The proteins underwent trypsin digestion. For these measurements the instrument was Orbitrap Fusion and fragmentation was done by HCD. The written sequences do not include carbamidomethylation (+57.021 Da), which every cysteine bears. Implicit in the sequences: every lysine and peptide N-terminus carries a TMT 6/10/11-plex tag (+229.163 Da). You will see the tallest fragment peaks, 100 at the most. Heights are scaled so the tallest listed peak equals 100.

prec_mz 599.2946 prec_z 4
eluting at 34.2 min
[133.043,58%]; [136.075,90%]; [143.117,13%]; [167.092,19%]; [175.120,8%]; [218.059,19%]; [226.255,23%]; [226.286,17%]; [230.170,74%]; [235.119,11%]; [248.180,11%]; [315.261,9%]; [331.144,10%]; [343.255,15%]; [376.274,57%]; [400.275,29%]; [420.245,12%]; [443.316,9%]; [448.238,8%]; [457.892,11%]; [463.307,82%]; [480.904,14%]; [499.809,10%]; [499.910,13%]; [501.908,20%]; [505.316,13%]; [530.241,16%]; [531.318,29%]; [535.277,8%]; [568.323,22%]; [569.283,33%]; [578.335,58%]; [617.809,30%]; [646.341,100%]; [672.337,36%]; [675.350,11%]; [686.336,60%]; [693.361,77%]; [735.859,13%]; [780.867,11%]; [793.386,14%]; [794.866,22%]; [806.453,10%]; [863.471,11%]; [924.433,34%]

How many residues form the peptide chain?
17 residues in total.

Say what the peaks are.
376.274 -> y1 | 463.307 -> y2 | 578.335 -> y3 | 693.361 -> y4 | 806.453 -> y5 | 863.471 -> y6 | 735.859 -> y11^2 | 793.386 -> y12^2 | 343.255 -> b1 | 400.275 -> b2 | 531.318 -> b3 | 646.341 -> b4 | 924.433 -> b6 | 569.283 -> b8^2 | 617.809 -> b9^2 | 686.336 -> b10^2 | 457.892 -> b10^3 | 794.866 -> b12^2 | 530.241 -> b12^3 | 675.350 -> y4-18 | 315.261 -> a1 | 218.059 -> int CG | 235.119 -> int PH | 331.144 -> int CGL | 448.238 -> int GRPH | 133.043 -> imm. C(cam) | 136.075 -> imm. Y | 230.170 -> intact tag

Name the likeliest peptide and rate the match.
1. LGMDYDGRPHCGLDDSK - 99%

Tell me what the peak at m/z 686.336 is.
The peak at m/z 686.336 is b10^2: the first 10 residues (LGMDYDGRPH), charge 2+.